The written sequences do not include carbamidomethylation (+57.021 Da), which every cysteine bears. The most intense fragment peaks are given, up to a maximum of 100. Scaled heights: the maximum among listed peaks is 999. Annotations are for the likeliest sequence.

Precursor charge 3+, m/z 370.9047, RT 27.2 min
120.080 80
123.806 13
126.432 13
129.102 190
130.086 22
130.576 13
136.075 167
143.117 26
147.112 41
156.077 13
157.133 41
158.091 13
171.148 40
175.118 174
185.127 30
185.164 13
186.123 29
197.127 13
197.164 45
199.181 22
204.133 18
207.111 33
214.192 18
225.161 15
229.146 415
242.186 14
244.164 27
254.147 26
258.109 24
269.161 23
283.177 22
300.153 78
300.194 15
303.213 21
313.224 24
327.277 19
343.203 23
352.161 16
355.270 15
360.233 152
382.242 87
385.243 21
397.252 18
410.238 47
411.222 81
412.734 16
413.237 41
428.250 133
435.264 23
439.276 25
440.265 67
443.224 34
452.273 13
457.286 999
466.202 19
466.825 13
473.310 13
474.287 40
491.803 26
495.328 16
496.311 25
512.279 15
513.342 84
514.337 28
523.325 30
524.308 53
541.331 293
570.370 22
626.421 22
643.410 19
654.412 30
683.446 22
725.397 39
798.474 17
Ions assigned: 157.133 = int(LA-CO), 158.091 = y1-NH3, 175.118 = y1, 185.127 = int(LA), 186.123 = int(GK), 214.192 = a2, 225.161 = b2-NH3, 229.146 = y4++, 242.186 = b2, 283.177 = int(PGK), 300.153 = int(LAD), 303.213 = y2, 313.224 = b3, 343.203 = y3-NH3, 360.233 = y3, 410.238 = b4-H2O, 411.222 = b4-NH3, 413.237 = int(LADL), 428.250 = b4, 435.264 = y8++, 439.276 = y4-H2O, 440.265 = y4-NH3, 457.286 = y4, 491.803 = y9++, 523.325 = b5-H2O, 524.308 = b5-NH3, 541.331 = b5, 570.370 = y5, 626.421 = a6, 654.412 = b6, 683.446 = y6, 798.474 = y7
Candidate: KLADLLPGKR
Est. probability: 99%
Modifications: none | Formula: C50H91N15O13 | Theoretical neutral mass: 1109.6921 Da | Matched intensity: 68% | Bonds covered: 9 of 9 | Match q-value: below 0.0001 | Organism: Caenorhabditis elegans | Precursor neutral mass: 1109.692 Da

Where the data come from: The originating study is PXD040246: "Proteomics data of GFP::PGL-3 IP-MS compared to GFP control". This sample is of Caenorhabditis elegans origin. Experimental condition: material: embryos; treatment: heat stress (26 °C); extract: GFP-Trap immunoprecipitation. Digestion enzyme: trypsin. Precursors were fragmented using HCD; instrument: Orbitrap Exploris 480.